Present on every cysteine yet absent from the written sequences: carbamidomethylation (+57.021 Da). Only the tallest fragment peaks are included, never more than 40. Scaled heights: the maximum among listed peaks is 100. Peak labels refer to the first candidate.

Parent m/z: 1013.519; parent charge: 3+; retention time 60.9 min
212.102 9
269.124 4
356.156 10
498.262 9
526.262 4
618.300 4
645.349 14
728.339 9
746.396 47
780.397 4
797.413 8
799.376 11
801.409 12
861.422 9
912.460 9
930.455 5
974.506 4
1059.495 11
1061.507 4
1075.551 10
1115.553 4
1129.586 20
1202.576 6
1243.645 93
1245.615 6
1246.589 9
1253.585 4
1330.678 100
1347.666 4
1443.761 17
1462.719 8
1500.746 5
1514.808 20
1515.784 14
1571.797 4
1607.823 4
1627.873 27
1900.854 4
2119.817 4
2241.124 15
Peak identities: y5 = 645.349, y6 = 746.396, y7 = 861.422, y8 = 974.506, y9 = 1075.551, y11 = 1243.645, y12 = 1330.678, y13 = 1443.761, y14 = 1514.808, y15 = 1627.873, b9 = 797.413, internal PN = 212.102, internal GPN = 269.124, internal GPNS = 356.156
Interpretation: SLAGPNSGLPNGSCVLAISPATLDTPMNRK (90%)
Calculated mass: 3037.5325 Da; Share of listed intensity explained: 66%; Species: Schistosoma mansoni; Order taken from the database: S1-L9, P10-V15, P20-A21, P26-K30

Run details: The origin of the sample is Schistosoma mansoni. Sample conditions: material: esophageal fragment; time: adult, 45 days after mouse infection. Digestion: trypsin.